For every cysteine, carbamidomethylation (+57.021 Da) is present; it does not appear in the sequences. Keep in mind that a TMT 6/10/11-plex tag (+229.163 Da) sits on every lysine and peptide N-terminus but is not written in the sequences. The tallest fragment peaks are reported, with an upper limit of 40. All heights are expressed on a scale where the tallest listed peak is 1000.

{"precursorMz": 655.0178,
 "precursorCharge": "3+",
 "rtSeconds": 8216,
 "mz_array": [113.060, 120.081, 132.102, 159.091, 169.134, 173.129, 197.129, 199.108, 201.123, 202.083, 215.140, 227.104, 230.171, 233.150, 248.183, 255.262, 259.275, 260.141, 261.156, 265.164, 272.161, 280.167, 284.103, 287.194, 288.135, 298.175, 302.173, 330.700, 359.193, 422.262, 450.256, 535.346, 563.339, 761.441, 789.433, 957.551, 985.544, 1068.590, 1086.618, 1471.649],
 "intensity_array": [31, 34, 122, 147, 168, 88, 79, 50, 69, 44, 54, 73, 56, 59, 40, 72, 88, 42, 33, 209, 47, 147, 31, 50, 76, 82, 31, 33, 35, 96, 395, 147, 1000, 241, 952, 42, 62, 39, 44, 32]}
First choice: GYLPEPVTVTWNSGTL (confidence 99%)
Modified residues: only the fixed ones; Elemental formula: C88[13C]4H140N19[15N]O27; Theoretical neutral mass: 1962.0301 Da; Precursor error: +0.7 ppm; Intensity explained: 85%; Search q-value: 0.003; Cleavage: one end was not made by the enzyme; Stretches of unproven order: P4-E5, P6-G14
Matched peaks: {"y1": 132.10, "immonium W": 159.09, "int PV-28": 169.13, "int VT-28": 173.13, "int PV": 197.13, "int PE-28": 199.11, "int VT": 201.12, "int NS": 202.08, "y2-18": 215.14, "int PE": 227.10, "whole tag": 230.17, "y2": 233.15, "int TW-28": 260.14, "y3-18": 272.16, "int PVT-18": 280.17, "b1": 287.19, "int TW": 288.14, "int PVT": 298.18, "int TVT": 302.17, "y4-18": 359.19, "a2": 422.26, "b2": 450.26, "a3": 535.35, "b3": 563.34, "a5": 761.44, "b5": 789.43, "b8-18": 1068.59}

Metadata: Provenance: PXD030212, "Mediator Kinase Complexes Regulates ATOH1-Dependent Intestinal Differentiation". This one is from Mus musculus. Sample details: material: small intestinal organoids. The protein sample was treated with trypsin for digestion. Instrument: Orbitrap Exploris 480.